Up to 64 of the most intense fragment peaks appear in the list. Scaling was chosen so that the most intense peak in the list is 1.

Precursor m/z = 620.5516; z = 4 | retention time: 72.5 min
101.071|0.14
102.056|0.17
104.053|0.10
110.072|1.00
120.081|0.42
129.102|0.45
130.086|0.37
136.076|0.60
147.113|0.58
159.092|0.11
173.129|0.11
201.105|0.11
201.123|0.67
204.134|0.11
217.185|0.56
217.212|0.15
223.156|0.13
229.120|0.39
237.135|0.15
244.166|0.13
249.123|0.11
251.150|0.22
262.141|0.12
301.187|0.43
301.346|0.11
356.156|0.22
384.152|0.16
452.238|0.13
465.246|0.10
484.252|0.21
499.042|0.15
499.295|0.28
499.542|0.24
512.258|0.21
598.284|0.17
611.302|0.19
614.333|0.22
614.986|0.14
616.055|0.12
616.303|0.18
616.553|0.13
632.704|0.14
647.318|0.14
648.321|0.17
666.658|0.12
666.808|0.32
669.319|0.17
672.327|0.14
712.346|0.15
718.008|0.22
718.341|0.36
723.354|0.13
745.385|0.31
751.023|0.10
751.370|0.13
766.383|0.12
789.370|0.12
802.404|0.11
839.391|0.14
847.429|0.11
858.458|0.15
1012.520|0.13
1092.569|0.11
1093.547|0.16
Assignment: DLVHLSHTMLHGDGTNRWFDK - 99%
Chemical formula: C109H163N33O32S | Calculated monoisotopic mass: 2478.1863 Da | Explained intensity: 52% | Backbone bonds with an ion: 11 of 20 | Taxon: Mus musculus | Precursor neutral mass: 2478.177 Da | Stretches of unproven order: D1-L2, L5-H7, G12-D13, G14-F19
Marked peaks: M immonium at 104.053; H immonium at 110.072; F immonium at 120.081; y1-H2O at 129.102; y1-NH3 at 130.086; y1 at 147.113; W immonium at 159.092; a2 at 201.123; int. HL-CO at 223.156; b2 at 229.120; int. VH at 237.135; int. HL at 251.150; y2 at 262.141; b8^2 at 452.238; b4 at 465.246; y8^2 at 512.258; y10^2 at 598.284; precursor-H2O^4 at 616.055; precursor-NH3^4 at 616.303; precursor-NH3^4 M+1 at 616.553; y11^2 at 666.808; y17^3 at 672.327; y18^3 at 718.008; y18^3 M+1 at 718.341; y12^2 at 723.354; y19^3 at 751.023; y14^2 at 839.391; y6-H2O at 847.429

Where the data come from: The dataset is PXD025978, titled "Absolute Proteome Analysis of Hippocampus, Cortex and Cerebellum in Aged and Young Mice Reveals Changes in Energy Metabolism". Sample source (organism): Mus musculus. The sample: strain: C57BL/10J; extract: SDS lysate, MED FASP LysC and trypsin digest. Enzyme used for proteolysis: trypsin. Instrument: Q Exactive HF, HCD.